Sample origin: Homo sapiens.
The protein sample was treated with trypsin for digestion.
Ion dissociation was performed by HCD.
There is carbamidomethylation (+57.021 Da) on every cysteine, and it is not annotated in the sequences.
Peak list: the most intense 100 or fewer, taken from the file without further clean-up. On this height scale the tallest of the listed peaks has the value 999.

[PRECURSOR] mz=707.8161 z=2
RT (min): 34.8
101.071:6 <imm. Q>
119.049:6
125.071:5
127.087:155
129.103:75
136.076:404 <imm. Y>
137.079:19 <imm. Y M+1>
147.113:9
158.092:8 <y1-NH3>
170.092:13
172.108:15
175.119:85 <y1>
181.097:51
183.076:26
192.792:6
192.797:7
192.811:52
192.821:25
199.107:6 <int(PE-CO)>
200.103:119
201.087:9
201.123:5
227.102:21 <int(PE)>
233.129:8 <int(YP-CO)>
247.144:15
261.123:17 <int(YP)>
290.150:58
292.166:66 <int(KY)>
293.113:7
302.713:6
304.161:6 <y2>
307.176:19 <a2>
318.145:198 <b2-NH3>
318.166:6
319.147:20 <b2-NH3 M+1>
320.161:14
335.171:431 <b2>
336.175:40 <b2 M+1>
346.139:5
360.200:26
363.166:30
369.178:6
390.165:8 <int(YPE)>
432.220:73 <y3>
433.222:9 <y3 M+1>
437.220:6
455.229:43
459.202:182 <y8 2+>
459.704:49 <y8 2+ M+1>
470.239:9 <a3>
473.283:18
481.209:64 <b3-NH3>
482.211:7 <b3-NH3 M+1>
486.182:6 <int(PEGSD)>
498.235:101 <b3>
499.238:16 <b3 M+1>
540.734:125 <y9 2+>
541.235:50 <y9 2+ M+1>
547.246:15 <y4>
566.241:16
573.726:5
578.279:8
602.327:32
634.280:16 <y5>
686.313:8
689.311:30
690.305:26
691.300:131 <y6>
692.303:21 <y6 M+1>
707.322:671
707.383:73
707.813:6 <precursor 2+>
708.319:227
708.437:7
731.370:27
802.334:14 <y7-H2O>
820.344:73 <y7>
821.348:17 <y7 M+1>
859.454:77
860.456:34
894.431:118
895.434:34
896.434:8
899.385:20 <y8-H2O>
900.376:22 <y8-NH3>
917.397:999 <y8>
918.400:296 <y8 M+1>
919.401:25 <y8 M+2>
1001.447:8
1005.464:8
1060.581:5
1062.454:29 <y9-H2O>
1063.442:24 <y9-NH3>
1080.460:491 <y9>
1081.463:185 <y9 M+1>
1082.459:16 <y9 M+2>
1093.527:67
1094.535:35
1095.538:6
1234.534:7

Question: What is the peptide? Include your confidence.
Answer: (+43.01)-YKYPEGSDQER
Posterior probability: 0.99

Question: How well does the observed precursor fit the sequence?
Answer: The theoretical value, m/z 707.8153, yields a relative error of +1.1 ppm.

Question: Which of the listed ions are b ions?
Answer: b2 and b3.

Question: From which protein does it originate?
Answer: Protein-glutamine gamma-glutamyltransferase E (TGM3, Q08188), residues 440 to 450.